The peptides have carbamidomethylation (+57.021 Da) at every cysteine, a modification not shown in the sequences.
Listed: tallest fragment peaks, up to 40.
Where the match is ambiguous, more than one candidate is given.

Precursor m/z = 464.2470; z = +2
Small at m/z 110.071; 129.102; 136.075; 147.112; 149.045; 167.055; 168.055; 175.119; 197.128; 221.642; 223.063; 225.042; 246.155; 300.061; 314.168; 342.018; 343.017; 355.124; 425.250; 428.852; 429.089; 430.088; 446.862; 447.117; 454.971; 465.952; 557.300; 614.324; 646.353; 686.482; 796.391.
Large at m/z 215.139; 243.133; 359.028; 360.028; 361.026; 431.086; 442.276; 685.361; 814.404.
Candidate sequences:
#1 IQ[Deamidated]AGDPVAR [0.99]
PTMs: deamidation on Q2
Elemental formula: C39H66N12O14
Mass error: -2.9 ppm
Intensity explained: 53%
Cleavages seen: 7 of 8
From protein: DNA-directed RNA polymerases I, II, and III subunit RPABC1 (POLR2E, P19388)
Residues: 173-181
Peak identities:
y1: 175.119
internal PV: 197.128
a2: 215.139
y4++: 221.642
b2: 243.133
y2: 246.155
b3: 314.168
y4-NH3: 425.250
y4: 442.276
y5: 557.300
y6: 614.324
y7: 685.361
y8-H2O: 796.391
y8: 814.404

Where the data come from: The sample was sourced from Homo sapiens. Enzyme used for proteolysis: trypsin. Fragmentation used: HCD.